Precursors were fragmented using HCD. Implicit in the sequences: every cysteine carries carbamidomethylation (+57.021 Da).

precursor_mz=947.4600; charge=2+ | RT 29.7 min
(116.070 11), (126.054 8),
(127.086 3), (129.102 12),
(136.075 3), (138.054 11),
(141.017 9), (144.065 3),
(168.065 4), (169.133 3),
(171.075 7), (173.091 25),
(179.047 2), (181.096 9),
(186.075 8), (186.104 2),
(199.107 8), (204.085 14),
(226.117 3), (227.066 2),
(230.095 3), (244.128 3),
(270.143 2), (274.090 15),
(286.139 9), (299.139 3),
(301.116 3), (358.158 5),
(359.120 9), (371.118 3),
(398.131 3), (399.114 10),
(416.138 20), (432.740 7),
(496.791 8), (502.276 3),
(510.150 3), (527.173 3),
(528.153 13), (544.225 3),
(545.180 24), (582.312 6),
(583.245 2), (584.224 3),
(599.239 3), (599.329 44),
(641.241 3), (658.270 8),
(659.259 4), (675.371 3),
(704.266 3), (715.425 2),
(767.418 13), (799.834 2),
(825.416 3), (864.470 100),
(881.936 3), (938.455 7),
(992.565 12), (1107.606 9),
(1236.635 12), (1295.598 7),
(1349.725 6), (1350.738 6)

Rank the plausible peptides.
1. (ac)-SDNGELEDKPPAPPVRM - almost certain

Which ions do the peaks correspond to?
  227.066 b2-H2O
  244.128 int DK
  358.158 int LED
  359.120 b3
  398.131 b4-H2O
  399.114 b4-NH3
  416.138 b4
  432.740 y8++
  496.791 y9++
  502.276 y4
  527.173 b5-H2O
  528.153 b5-NH3
  545.180 b5
  582.312 y5-NH3
  599.329 y5
  641.241 b6-NH3
  658.270 b6
  675.371 y12++
  767.418 y7
  825.416 y15++
  864.470 y8
  938.455 p-H2O++
  992.565 y9
  1107.606 y10
  1236.635 y11
  1349.725 y12
  1350.738 y12 iso1

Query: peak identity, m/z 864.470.
m/z 864.470 is assigned as y8, that is, the last 8 residues (PPAPPVRM), charge 1+.

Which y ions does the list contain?
y4, y5, y7, y8, y9, y10, y11, y12 and y15.

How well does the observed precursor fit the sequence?
The theoretical value, m/z 947.4542, yields a relative error of +6.1 ppm.

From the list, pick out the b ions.
b3, b4, b5 and b6.